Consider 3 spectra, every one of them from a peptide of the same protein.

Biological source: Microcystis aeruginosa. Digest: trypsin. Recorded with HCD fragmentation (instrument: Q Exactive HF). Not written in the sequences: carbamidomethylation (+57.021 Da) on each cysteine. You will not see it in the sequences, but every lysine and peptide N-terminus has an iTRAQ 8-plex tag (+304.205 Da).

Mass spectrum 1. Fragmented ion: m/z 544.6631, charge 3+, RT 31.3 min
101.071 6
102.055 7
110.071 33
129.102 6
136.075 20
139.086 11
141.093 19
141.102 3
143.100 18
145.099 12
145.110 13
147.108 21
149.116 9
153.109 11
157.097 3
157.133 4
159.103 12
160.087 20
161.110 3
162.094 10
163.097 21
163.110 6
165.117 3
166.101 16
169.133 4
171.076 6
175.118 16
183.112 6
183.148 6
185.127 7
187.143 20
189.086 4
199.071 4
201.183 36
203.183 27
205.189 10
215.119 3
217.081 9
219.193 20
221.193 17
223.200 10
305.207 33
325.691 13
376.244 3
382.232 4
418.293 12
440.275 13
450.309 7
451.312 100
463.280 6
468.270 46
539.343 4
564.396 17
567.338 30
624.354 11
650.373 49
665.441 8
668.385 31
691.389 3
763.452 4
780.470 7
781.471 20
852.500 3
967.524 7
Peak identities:
- 136.075: imm Y
- 305.207: cleaved tag
- 440.275: a1
- 451.312: y1
- 468.270: b1
- 539.343: a2
- 564.396: y2
- 567.338: b2
- 650.373: b3-H2O
- 665.441: y3
- 668.385: b3
- 763.452: b4-H2O
- 780.470: y4
- 781.471: b4
- 852.500: b5
- 967.524: b6
Peptide call: YVTLADTIK - near certain

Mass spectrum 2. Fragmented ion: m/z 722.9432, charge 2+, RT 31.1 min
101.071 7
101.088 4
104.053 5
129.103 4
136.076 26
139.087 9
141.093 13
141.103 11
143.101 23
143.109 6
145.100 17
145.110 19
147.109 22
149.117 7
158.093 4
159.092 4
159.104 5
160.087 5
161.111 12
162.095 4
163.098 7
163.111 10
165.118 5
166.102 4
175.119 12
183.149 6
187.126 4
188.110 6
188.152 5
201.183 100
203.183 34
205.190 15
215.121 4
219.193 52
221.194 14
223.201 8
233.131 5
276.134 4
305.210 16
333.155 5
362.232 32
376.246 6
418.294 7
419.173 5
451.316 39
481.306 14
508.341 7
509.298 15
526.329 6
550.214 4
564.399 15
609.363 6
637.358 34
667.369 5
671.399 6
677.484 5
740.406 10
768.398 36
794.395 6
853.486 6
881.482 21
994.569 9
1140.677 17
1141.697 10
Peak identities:
- 101.071: imm Q
- 104.053: imm M
- 305.210: cleaved tag
- 362.232: b1
- 451.316: y1
- 481.306: a2
- 509.298: b2
- 564.399: y2
- 609.363: a3
- 637.358: b3
- 677.484: y3
- 740.406: a4
- 768.398: b4
- 853.486: a5
- 881.482: b5
- 994.569: b6
Peptide call: GFQMILK - near certain

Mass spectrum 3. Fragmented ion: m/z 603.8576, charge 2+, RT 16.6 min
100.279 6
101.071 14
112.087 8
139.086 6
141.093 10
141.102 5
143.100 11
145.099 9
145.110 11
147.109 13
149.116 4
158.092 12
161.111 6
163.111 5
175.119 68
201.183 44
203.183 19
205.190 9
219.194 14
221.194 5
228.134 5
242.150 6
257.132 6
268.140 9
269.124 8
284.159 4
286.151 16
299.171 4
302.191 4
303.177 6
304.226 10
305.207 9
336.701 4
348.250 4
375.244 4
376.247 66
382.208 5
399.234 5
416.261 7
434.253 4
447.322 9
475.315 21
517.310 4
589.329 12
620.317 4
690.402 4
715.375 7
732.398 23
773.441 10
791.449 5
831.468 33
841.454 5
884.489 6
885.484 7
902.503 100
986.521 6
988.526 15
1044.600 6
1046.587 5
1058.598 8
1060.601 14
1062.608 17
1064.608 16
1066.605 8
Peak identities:
- 101.071: imm Q
- 112.087: imm R-NH3
- 158.092: y1-NH3
- 175.119: y1
- 286.151: y2-NH3
- 303.177: y2
- 348.250: a1
- 376.247: b1
- 399.234: y3-NH3
- 416.261: y3
- 447.322: a2
- 475.315: b2
- 517.310: y4
- 690.402: b4
- 715.375: y6-NH3
- 732.398: y6
- 773.441: b5-H2O
- 791.449: b5
- 831.468: y7
Peptide call: AVQSTLQR - near certain

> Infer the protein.
ATP synthase subunit beta (atpD, B0JFM7).

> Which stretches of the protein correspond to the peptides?
AVQSTLQR (379-386), YVTLADTIK (437-445), GFQMILK (446-452).

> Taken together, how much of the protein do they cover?
The peptides cover 24 of the 482 residues, i.e. 5%.